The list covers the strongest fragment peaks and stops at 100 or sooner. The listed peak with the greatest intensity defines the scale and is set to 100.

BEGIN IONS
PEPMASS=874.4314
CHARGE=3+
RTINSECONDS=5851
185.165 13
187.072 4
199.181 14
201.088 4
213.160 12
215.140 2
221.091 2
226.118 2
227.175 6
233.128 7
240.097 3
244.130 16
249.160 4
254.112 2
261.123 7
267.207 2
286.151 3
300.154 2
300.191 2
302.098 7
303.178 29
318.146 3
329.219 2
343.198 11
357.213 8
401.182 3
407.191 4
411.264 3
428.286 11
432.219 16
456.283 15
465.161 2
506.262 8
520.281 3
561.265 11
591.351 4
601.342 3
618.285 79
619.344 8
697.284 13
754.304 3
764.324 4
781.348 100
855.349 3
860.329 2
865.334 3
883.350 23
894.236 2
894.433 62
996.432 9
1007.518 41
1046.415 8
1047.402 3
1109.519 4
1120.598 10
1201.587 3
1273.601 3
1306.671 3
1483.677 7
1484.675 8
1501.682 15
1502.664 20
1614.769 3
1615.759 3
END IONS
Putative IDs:
- VLSGVYPYGTYDGEILLYGEEQR | 0.45
- VLSGVYPYGSYEGEILLYGEEQR | 0.45
Different peptides fit this precursor.
Peak assignments, taking the likeliest candidate:
185.17: a2
187.07: int GE
199.18: int IL-28
213.16: b2
221.09: int YG
226.12: int SGV-18
227.18: int IL
233.13: int YP-28
244.13: int SGV
261.12: int YP
286.15: y2-17
300.15: int GEI
300.19: b3
302.10: int DGE
303.18: y2
318.15: int PYG
329.22: a4
357.21: b4
407.19: int SGVY
428.29: a5
432.22: y3
456.28: b5
465.16: int YDGE
561.27: y4
591.35: a6
601.34: b6-18
618.29: y5
619.34: b6
697.28: int PYGTYD
764.32: y6-17
781.35: y6
894.43: y7
1007.52: y8
1120.60: y9
1306.67: y11
1483.68: b14-18
1484.68: b14-18 iso1
1501.68: b14
1614.77: b15
1615.76: b15 iso1

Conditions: Origin (species): Microbacterium sp. Experimental condition: strain: HG3. Peptides were produced with trypsin as the protease. The spectra were recorded on Q Exactive HF.